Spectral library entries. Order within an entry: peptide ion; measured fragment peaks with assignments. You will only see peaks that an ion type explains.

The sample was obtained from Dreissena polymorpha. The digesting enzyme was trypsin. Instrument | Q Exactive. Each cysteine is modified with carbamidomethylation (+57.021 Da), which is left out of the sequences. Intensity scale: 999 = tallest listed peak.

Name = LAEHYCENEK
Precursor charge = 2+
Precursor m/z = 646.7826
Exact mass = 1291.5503
102.0553 (349) "immonium E"
110.0718 (974) "immonium H"
129.1023 (999) "y1-18"
130.0862 (483) "y1-17"
136.0760 (91) "immonium Y"
147.1124 (588) "y1"
157.1333 (533) "a2"
173.0912 (80) "internal-AE-28"
185.1288 (580) "b2"
201.0876 (101) "internal-AE"
249.0976 (442) "internal-EH-18"
258.1451 (362) "y2-18"
267.1092 (259) "internal-EH"
273.1331 (77) "internal-HY-28"
276.1561 (113) "y2"
301.1295 (120) "internal-HY"
338.1467 (111) "internal-AEH"
373.1740 (109) "y3-17"
390.1976 (133) "y3"
423.2347 (127) "a4"
451.2289 (262) "b4"
490.1986 (844) "y7(2+)"
545.7162 (113) "y8-18(2+)"
554.7192 (95) "y8(2+)"
586.2975 (77) "a5"
590.2390 (351) "y9(2+)"
614.2985 (287) "b5"
679.2748 (552) "y5"
842.3319 (927) "y6"
979.3868 (446) "y7"
1017.4106 (100) "b8"
1108.4404 (106) "y8"
1146.4598 (122) "b9"
$$$$
Match confidence: almost certain

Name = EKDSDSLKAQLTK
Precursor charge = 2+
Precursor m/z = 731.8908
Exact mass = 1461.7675
129.1023 (999) "y1-18"
130.0859 (104) "y1-17"
147.1127 (269) "y1"
200.1030 (33) "internal-AQ"
230.1512 (38) "a2"
240.1342 (415) "b2-18"
248.1597 (265) "y2"
258.1420 (29) "b2"
313.1867 (49) "internal-AQL"
355.1601 (149) "b3-18"
361.2442 (55) "y3"
373.1706 (149) "b3"
405.1254 (34) "internal-DSDS"
471.2887 (30) "y4-18"
489.3011 (41) "y4"
545.8095 (49) "y10(2+)"
557.2219 (101) "b5-18"
560.3411 (238) "y5"
575.2306 (34) "b5"
594.3122 (31) "y11-18(2+)"
603.3213 (181) "y11(2+)"
667.3633 (162) "y12(2+)"
688.4451 (205) "y6"
722.8851 (451) "prec-18(2+)"
757.3341 (47) "b7-18"
775.3448 (35) "b7"
801.5180 (117) "y7"
888.5536 (207) "y8"
956.4770 (49) "b9-18"
974.4688 (35) "b9"
1003.5743 (133) "y9"
1084.5154 (38) "b10-18"
1090.6111 (203) "y10"
1102.5238 (37) "b10"
1188.6198 (37) "y11-17"
1205.6411 (373) "y11"
1215.6108 (53) "b11"
$$$$
Match confidence: almost certain

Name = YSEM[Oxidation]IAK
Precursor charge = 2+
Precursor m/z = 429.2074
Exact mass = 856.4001
84.0449 (16) "immonium E-18"
84.0812 (121) "immonium K-17"
86.0969 (645) "immonium L/I"
102.0553 (16) "immonium E"
129.1022 (128) "y1-18"
130.0860 (41) "y1-17"
136.0755 (999) "immonium Y"
147.1122 (82) "y1"
200.1391 (82) "y2-18"
218.1495 (56) "y2"
223.1077 (80) "a2"
331.2324 (33) "y3"
346.1073 (15) "internal-SEM[Oxidation]-18"
364.1178 (62) "internal-SEM[Oxidation]"
414.2715 (33) "y4-64"
543.3102 (39) "y5-64"
607.3116 (44) "y5"
630.3420 (131) "y6-64"
694.3421 (86) "y6"
$$$$
Match confidence: almost certain